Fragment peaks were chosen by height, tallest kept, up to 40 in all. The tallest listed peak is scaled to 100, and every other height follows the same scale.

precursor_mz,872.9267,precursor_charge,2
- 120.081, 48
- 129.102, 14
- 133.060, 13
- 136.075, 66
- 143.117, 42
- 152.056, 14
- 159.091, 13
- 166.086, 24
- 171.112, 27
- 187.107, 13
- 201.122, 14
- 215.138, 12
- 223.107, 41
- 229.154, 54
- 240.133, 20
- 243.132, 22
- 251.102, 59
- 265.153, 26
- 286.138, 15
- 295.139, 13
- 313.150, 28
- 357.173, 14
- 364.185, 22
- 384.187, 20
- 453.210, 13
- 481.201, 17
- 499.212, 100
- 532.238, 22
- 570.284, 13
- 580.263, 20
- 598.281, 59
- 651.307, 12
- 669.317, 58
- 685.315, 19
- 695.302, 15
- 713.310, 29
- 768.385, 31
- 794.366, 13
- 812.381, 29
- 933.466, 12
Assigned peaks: 166.086 = y1+ +F, 265.153 = y2+ +V, 933.466 = y9+, 251.102 = b2+ +SY, 364.185 = b3+ +I, 713.310 = b6+ +EGY, 812.381 = b7+ +V, 532.238 = b5-H2O+, 695.302 = b6-H2O+, 794.366 = b7-H2O+, 223.107 = a2+, 685.315 = a6+, 286.138 = internal ADV, 295.139 = internal PSQ-H2O, 313.150 = internal PSQ, 357.173 = internal ADVA, 384.187 = internal PSQA, 499.212 = internal PSQAD, 598.281 = internal PSQADV, 120.081 = F immonium, 136.075 = Y immonium
Candidate peptides:
1. SYIEGYVPSQADVAVF (prob. 90%)
Chemical formula: C81H117N17O26
Theoretical neutral mass: 1743.8356 Da
Precursor error: +1.9 ppm
Explained intensity: 62%
Bond coverage: 6 of 15
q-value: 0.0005
Source protein: Elongation factor 1-beta (Eef1b, O70251)
Residues: 23-38
Protein's organism: Mus musculus
Termini: one end was not made by the enzyme

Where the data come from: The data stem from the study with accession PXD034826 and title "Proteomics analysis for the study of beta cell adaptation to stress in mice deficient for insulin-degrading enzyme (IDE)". Material from Mus musculus was analysed. Protein cleavage by trypsin. Measurements were performed with timsTOF as the instrument. Charge deconvolution was applied to those fragments whose charge was readable.